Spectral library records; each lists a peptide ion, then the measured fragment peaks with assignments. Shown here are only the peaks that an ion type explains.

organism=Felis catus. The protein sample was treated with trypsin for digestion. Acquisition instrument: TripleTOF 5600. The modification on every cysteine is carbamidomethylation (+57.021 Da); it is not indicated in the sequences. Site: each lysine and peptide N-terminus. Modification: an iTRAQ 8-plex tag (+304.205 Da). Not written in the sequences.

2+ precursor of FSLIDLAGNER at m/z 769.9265
175.116,231 [y1];
305.214,112 [cleaved tag];
424.279,105 [a1];
452.277,419 [b1];
475.226,64 [y4];
521.299,114 [b2-H2O];
539.315,180 [b2];
546.265,97 [y5];
634.381,57 [b3-H2O];
652.392,174 [b3];
659.349,1000 [y6];
774.378,191 [y7];
880.503,223 [b5];
887.442,149 [y8];
993.606,74 [b6];
1000.534,161 [y9];
1087.571,537 [y10]
Confidence: very strong, 99%

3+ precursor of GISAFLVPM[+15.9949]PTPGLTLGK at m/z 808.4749
305.209,273 [cleaved tag];
451.313,884 [y1];
475.316,306 [b2];
562.346,315 [b3];
621.422,341 [y3];
633.380,894 [b4];
722.481,238 [y4];
780.460,408 [b5];
893.533,1000 [b6];
989.627,544 [y7];
1187.726,272 [y9]
Confidence: very strong, 99%

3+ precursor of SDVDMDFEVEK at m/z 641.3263
104.054,106 [immonium M];
305.211,192 [cleaved tag];
392.245,212 [b1];
451.323,487 [y1];
507.268,1000 [b2];
562.354,93 [y2-H2O];
580.359,686 [y2];
606.335,292 [b3];
721.373,722 [b4];
808.474,103 [y4];
852.391,123 [b5];
967.421,984 [b6];
1086.496,101 [a7];
1114.494,152 [b7];
1243.541,149 [b8]
Confidence: very strong, 99%